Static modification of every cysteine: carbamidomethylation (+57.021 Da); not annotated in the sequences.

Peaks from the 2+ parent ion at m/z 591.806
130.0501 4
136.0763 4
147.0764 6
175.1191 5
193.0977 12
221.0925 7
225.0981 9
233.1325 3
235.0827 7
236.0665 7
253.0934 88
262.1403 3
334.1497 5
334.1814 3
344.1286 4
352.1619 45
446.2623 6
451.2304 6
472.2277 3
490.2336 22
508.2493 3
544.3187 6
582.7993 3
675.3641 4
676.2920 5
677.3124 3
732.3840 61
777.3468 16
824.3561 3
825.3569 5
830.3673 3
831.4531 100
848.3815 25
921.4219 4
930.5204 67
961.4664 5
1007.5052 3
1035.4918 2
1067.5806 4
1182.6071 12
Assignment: DHVVGMGNVVR
Reliability: near certain
Mods: none; Formula: C49H83N17O15S; Monoisotopic mass: 1181.5975 Da; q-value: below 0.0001; Measured neutral mass: 1181.597 Da; Order taken from the database: G7-V10
Fragment assignments: 175.1191 y1, 225.0981 a2, 235.0827 b2-H2O, 253.0934 b2, 334.1497 b3-H2O, 352.1619 b3, 451.2304 b4, 508.2493 b5, 544.3187 y5, 582.7993 prec-H2O 2+, 675.3641 y6, 732.3840 y7, 831.4531 y8, 930.5204 y9, 1067.5806 y10, 1182.6071 prec

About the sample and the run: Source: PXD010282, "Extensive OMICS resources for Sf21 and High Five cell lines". Species listed for the study: Spodoptera frugiperda and Trichoplusia ni. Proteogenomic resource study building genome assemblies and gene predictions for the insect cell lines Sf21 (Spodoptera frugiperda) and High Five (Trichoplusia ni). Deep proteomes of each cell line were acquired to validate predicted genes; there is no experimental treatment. Sample details: strain: High Five; material: cells; extract: tryptic peptides, high pH reversed-phase prefractionated; method: MaxQuant Andromeda peak list, HCD FTMS. Digestion enzyme: trypsin. The software merged each recognised isotope cluster into one peak at charge 1.